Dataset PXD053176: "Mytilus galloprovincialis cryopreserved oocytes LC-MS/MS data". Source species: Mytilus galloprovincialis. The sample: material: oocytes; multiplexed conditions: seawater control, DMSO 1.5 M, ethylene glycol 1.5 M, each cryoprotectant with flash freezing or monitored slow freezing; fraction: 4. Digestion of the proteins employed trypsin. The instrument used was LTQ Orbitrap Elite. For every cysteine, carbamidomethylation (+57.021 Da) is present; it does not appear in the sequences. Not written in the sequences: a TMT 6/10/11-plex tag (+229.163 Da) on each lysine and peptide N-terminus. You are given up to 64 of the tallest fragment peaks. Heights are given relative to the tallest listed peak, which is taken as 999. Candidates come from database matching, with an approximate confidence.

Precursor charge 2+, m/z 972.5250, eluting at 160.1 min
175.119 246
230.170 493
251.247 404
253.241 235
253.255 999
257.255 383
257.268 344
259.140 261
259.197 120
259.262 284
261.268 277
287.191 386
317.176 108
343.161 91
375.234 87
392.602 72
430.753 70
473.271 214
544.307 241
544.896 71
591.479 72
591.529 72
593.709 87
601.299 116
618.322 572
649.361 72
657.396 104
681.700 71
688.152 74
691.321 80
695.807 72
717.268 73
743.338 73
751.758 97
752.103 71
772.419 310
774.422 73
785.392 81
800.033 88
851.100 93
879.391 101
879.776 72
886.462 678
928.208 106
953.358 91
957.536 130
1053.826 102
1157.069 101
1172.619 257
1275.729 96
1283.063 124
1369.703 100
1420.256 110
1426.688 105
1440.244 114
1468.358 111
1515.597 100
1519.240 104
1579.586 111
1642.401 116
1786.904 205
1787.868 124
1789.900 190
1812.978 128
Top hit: GWALDNVILDNEVTR, probability 0.99
Modifications: only the fixed ones | Molecular formula: C83[13C]4H139N22[15N]O27 | Theoretical neutral mass: 1943.0315 Da | Source protein: Dynein heavy chain, axonemal (MGAL_10B085544, A0A8B6FT09) | Protein positions: 4514-4528 | Order taken from the database: V7-D10, N11-E12, V13-T14
Marked peaks: y1 at 175.12; cleaved tag at 230.17; y2-NH3 at 259.14; a1 at 259.20; b1 at 287.19; int(LDN) at 343.16; y3 at 375.23; b2 at 473.27; b3 at 544.31; y5-NH3 at 601.30; y5 at 618.32; b4 at 657.40; b5 at 772.42; b6 at 886.46; y10 at 1172.62